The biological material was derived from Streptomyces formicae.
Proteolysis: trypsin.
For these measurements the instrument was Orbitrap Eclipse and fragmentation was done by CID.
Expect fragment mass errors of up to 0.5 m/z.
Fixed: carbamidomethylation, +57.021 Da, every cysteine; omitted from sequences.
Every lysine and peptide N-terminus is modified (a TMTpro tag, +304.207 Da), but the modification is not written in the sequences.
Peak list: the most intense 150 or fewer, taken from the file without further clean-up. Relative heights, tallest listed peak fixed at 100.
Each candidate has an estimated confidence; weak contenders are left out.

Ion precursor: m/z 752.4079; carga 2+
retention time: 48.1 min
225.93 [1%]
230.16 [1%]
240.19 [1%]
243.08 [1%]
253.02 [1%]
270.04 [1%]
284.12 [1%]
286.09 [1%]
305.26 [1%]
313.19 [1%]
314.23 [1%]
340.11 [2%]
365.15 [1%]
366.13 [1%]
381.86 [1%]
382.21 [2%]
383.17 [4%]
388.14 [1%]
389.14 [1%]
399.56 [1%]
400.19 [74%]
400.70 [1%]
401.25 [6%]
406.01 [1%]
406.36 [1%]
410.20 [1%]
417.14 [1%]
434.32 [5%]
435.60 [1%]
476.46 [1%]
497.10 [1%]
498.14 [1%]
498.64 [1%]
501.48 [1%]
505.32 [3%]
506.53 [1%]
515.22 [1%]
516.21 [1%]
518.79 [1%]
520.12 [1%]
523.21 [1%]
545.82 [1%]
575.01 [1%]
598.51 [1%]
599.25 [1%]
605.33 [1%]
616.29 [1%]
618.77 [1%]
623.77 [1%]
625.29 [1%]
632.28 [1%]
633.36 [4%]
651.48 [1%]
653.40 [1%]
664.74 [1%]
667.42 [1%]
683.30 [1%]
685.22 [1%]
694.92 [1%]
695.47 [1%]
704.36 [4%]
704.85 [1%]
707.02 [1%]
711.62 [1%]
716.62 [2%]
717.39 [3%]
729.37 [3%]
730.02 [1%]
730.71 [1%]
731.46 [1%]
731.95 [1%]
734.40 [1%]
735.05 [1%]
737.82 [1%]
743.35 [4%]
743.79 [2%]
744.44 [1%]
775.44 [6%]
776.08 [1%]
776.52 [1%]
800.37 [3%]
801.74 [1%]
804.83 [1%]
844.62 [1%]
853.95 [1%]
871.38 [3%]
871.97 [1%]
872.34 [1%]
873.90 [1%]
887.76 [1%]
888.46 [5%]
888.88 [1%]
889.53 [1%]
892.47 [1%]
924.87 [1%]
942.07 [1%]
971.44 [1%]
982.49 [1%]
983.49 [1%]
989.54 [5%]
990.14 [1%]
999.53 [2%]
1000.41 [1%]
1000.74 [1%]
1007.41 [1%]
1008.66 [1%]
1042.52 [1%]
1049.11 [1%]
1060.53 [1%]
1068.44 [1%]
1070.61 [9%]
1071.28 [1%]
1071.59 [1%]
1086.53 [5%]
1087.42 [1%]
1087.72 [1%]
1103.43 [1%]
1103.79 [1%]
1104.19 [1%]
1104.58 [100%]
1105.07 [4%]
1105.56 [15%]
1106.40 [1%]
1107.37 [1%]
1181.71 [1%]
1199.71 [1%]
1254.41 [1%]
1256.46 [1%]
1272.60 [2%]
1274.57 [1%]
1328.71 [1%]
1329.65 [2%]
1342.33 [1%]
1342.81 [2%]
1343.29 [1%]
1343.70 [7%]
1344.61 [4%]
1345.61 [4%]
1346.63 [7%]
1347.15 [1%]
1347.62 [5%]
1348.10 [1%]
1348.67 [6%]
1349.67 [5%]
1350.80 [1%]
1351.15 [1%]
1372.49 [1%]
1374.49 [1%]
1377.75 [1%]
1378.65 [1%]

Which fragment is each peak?
m/z 400.19: y4
m/z 729.37: y7 +LTD
m/z 800.37: y8 +A
m/z 999.53: y10 +QA
m/z 1070.61: y11 +A
m/z 434.32: b1 +E
m/z 505.32: b2 +A
m/z 633.36: b3 +Q
m/z 704.36: b4 +A
m/z 775.44: b5 +A
m/z 888.46: b6 +L
m/z 989.54: b7 +T
m/z 1104.58: b8 +D
m/z 1329.65: b11 +PAG
m/z 383.17: y4-NH3
m/z 1086.53: b8-H2O
m/z 743.35: p-H2O^2
m/z 1000.41: y10 isotope
m/z 1087.42: b8-H2O isotope

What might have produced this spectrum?
EAQAALTDPAGR
Probability correct: 99%

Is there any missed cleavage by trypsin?
No missed sites.

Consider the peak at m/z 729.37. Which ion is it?
It is y7 at m/z 729.37: the last 7 residues (LTDPAGR), charge 1+.